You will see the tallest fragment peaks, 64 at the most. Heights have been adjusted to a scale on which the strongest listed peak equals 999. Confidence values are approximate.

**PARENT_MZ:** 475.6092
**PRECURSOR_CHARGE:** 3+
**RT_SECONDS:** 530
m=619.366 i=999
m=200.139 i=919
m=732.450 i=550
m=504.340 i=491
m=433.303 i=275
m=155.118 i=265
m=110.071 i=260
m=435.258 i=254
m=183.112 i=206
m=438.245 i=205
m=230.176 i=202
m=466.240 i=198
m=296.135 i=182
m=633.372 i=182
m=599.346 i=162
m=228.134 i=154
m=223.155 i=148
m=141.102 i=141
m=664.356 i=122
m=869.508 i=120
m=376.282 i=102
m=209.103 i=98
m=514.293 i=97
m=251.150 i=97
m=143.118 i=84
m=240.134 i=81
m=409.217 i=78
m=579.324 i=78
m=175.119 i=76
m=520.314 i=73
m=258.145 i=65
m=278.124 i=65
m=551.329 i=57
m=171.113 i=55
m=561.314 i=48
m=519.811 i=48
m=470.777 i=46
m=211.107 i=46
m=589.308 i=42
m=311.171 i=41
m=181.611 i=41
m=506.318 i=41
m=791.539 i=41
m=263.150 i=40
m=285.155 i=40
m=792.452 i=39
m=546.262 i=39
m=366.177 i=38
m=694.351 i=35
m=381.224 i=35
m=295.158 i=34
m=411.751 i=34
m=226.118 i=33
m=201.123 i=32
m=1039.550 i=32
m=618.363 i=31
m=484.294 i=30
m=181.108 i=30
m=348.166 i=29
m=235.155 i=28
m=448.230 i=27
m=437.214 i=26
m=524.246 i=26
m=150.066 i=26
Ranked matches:
#1 NIGISAHIDAGK[+229.1629]: 0.99
Mods: a TMT 6/10/11-plex tag on K12 | Chemical formula: C59[13C]4H106N17[15N]O19 | Mass error: +5.0 ppm | Share of listed intensity explained: 70% | Bonds covered: 10 of 11 | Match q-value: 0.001 | Organism: Escherichia coli | Order not fixed by the main ion series: N1-I2
Labelled peaks: 376.282 y1 +K[+229.1629], 433.303 y2 +G, 504.340 y3 +A, 619.366 y4 +D, 732.450 y5 +I, 869.508 y6 +H, 435.258 y6^2+, 470.777 y7^2+ +A, 514.293 y8^2+ +S, 599.346 y10^2+ +GI, 228.134 b2 +NI, 285.155 b3 +G, 211.107 b2-17, 200.139 a2, 143.118 IG-28 internal, 171.113 IG internal, 181.108 AH-28 internal, 183.112 IS-18 internal, 201.123 IS internal, 209.103 AH internal, 223.155 HI-28 internal, 240.134 GIS-18 internal, 251.150 HI internal, 258.145 GIS internal, 278.124 SAH-18 internal, 296.135 SAH internal, 366.177 HID internal, 437.214 AHID internal, 110.071 imm H

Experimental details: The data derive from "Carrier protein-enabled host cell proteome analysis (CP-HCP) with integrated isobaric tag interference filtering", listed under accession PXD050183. The sample analysed here came from Escherichia coli. Proteins were proteolysed with trypsin. Setup: Orbitrap Fusion, HCD.